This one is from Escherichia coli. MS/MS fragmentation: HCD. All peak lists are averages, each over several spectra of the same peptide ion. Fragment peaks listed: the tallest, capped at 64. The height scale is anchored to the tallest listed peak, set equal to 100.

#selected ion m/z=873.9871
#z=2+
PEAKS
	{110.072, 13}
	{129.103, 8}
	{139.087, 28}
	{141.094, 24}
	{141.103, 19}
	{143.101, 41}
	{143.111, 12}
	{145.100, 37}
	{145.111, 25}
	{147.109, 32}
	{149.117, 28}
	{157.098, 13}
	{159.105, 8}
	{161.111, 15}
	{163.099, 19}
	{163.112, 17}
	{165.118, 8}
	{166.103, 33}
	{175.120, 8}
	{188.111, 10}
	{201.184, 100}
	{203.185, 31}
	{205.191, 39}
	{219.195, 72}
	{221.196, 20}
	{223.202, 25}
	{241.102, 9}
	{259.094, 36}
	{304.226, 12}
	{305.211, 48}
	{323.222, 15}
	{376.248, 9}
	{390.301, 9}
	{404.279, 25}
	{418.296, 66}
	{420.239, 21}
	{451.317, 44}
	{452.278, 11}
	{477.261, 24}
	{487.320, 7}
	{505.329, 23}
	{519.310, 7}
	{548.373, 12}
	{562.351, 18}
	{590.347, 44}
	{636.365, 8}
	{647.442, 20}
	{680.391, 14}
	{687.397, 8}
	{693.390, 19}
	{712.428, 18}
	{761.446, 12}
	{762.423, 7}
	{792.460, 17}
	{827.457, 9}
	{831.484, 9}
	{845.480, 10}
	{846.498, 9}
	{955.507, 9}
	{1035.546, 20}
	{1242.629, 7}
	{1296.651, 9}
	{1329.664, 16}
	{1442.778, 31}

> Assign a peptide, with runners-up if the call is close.
* (itraq8)-LSMGVQDFNK(itraq8) 0.99

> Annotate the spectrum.
whole tag = 305.211, a1 = 390.301, b1 = 418.296, y1 = 451.317, b2-H2O = 487.320, b2 = 505.329, b3 = 636.365, b4 = 693.390, y3 = 712.428, b5 = 792.460, y4 = 827.457, y5 = 955.507, b7 = 1035.546, y8 = 1242.629, b9 = 1296.651, y9 = 1329.664

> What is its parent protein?
Oxygen-independent coproporphyrinogen III oxidase (hemN, P32131), residues 167 to 176.

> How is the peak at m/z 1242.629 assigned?
The peak at m/z 1242.629 belongs to y8, i.e. the last 8 residues (MGVQDFNK), charge 1+.

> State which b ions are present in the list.
b1, b2, b3, b4, b5, b7 and b9.

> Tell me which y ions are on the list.
y1, y3, y4, y5, y8 and y9.